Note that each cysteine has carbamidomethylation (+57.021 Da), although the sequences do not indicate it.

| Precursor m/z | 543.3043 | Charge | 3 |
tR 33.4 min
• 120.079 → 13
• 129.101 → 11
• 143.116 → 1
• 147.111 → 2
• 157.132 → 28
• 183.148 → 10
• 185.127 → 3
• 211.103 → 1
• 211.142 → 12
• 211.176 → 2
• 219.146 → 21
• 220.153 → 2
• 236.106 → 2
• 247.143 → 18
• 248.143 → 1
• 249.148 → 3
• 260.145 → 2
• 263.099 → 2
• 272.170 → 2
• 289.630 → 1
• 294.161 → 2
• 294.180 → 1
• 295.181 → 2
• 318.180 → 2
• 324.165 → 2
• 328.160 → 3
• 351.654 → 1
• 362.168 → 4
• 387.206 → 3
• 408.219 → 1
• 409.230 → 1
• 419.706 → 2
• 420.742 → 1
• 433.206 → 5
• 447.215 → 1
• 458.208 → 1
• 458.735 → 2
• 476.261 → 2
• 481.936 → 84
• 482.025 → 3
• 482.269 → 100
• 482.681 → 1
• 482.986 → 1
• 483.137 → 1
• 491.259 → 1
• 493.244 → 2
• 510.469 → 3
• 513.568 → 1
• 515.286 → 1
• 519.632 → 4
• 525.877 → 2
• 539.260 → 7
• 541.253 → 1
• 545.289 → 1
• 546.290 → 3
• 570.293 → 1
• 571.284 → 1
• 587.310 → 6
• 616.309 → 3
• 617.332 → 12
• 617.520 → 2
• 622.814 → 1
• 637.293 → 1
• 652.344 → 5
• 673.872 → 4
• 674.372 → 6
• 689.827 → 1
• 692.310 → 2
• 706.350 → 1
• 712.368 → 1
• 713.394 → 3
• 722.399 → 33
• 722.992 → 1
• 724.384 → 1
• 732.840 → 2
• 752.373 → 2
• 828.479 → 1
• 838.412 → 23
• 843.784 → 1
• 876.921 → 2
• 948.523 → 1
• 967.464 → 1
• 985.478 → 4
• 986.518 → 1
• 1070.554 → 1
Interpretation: AIPLFGNSLKPDSLR [90%]
Theoretical neutral mass: 1626.9093 Da; Mass error: -11.2 ppm; Share of listed intensity explained: 60%; Backbone bonds with an ion: 8 of 14; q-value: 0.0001; From protein: Aldo-keto reductase family 7 member A3 (AKR7A3, O95154); Protein positions: 78-92; Organism: Homo sapiens
Fragment ions: 120.079 = F immonium; 157.132 = a2; 185.127 = b2; 294.161 = y5++; 318.180 = int LFG; 481.936 = y13+++; 482.269 = y13+++ M+1; 515.286 = y9++; 519.632 = y14+++; 570.293 = y5-NH3; 587.310 = y5; 616.309 = int PLFGNS; 617.332 = y11++; 673.872 = y12++; 674.372 = y12++ M+1; 713.394 = b7; 722.399 = y13++; 828.479 = y7
Probably mixed in: VFDAIMNFK, 2+, precursor 542.78. Ions: 147.111 = y1; 247.143 = b2; 294.180 = y2; 362.168 = b3; 433.206 = b4; 539.260 = y4; 546.290 = b5; 652.344 = y5; 838.412 = y7; 985.478 = y8

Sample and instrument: Taxonomy: Homo sapiens. Conditions of this sample: strain: HepaRG; material: differentiated HepaRG cells; genotype: vector control. The digestion used trypsin. The experiment used 6550 iFunnel Q-TOF LC/MS as its mass spectrometer.